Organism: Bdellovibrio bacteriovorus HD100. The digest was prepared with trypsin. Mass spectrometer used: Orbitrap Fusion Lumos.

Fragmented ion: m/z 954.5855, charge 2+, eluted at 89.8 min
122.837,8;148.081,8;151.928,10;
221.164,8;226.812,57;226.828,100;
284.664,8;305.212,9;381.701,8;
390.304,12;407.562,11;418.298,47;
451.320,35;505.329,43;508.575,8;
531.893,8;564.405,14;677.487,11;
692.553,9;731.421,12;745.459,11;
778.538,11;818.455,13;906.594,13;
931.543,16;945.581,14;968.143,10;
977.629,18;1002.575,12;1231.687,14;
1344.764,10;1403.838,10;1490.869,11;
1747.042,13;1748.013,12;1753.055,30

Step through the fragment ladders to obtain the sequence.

Neutral precursor mass: 1907.156 Da, from m/z 954.5855 at charge 2+.

From a start of water plus a proton (19.018), the y ions read from the C-terminal end:
y1 451.320: +432.302 = K(+304.21)
y2 564.405: +113.085 = L/I
y3 677.487: +113.082 = L/I
y4 778.538: +101.051 = T
y5 906.594: +128.056 = Q
y6 977.629: +71.035 = A
y? 1403.838: +426.209 = an unread stretch
y? 1490.869: +87.031 = S
MH+ - last y ion: 417.29 = L/I with the terminal +304.21

b ladder as read from the N-terminus, with a proton (1.007) as the base:
b1 418.298: +417.291 = L/I with the terminal +304.21
b2 505.329: +87.031 = S
b4 731.421: +226.092 = a gap (could be E + P, in either order)
b5 818.455: +87.034 = S
b6 931.543: +113.088 = L/I
b7 1002.575: +71.032 = A
b9 1231.687: +229.112 = a gap (could be Q + T, in either order)
b10 1344.764: +113.077 = L/I
Beyond the last b ion, up to the whole peptide (MH+, less water): 545.39 = a gap (could be K(+304.21) + L/I, in either order)

Putting the steps together: (+304.21)-LS(226.092 Da)SLAQTLLK(+304.21). This is not a full sequence. Read L as L or I.

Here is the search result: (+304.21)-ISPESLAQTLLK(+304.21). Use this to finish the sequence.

226.092: PE, 226.095 by calculation
The peptide's calculated mass is 1907.159 Da.

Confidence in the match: 99%
Marked peaks: 418.298 is b1 | 505.329 is b2 | 451.320 is y1 | 977.629 is y6 | 931.543 is b6 | 945.581 is p-H2O^2 | 1231.687 is b9 | 564.405 is y2 | 906.594 is y5 | 818.455 is b5 | 1002.575 is b7 | 731.421 is b4 | 390.304 is a1 | 778.538 is y4 | 677.487 is y3 | 1490.869 is y11 | 1403.838 is y10 | 1344.764 is b10 | 305.212 is whole tag